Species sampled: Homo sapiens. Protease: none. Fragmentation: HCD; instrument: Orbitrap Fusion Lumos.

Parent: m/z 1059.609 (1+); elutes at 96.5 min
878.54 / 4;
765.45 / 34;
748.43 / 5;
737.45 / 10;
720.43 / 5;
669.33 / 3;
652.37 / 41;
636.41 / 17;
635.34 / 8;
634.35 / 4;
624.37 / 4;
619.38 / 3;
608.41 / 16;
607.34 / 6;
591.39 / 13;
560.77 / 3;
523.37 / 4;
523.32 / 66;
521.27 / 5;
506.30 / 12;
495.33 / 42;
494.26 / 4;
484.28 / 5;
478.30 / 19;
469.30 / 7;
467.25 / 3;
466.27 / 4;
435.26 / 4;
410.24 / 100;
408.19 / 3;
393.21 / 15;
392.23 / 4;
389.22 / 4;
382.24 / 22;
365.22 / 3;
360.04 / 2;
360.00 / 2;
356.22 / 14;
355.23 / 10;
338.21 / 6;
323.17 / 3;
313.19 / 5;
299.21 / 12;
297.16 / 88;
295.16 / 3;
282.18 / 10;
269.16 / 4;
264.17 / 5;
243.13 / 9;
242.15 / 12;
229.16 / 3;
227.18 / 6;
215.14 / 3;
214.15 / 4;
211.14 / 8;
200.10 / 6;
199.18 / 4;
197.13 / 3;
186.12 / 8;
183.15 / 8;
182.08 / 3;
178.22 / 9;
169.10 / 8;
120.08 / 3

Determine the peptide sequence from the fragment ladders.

With m/z 1059.609 and charge 1+, the precursor has a neutral mass of 1058.602 Da.

b ladder (N-terminus first), start = proton (1.007):
b2 211.14: +210.13 = a gap (could be L/I + P, in either order)
b3 282.18: +71.04 = A
b4 410.24: +128.06 = Q
b5 523.32: +113.08 = L/I
b6 636.41: +113.09 = L/I
b7 765.45: +129.04 = E
b8 878.54: +113.09 = L/I
Spacing between the final b ion and MH+ minus water: 163.06 = Y

Result: [gap 210.13]AQLLELY, incomplete where a mass is shown. I and L are not distinguished.

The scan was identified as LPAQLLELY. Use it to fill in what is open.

210.13 Da is LP, whose residues add up to 210.137.
The whole peptide comes to 1058.601 Da, against 1058.602 measured.

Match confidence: 99%
Peak annotations: 182.08 y1; 183.15 a2; 211.14 b2; 282.18 b3; 295.16 y2; 297.16 int. PAQ; 313.19 int. AQL; 338.21 int. LLE-H2O; 355.23 int. QLL; 356.22 int. LLE; 382.24 a4; 392.23 b4-H2O; 393.21 b4-NH3; 410.24 b4; 469.30 int. LLEL; 484.28 int. QLLE; 495.33 a5; 506.30 b5-NH3; 523.32 b5; 608.41 a6; 619.38 b6-NH3; 636.41 b6; 652.37 int. PAQLLE; 737.45 a7; 748.43 b7-NH3; 765.45 b7; 878.54 b8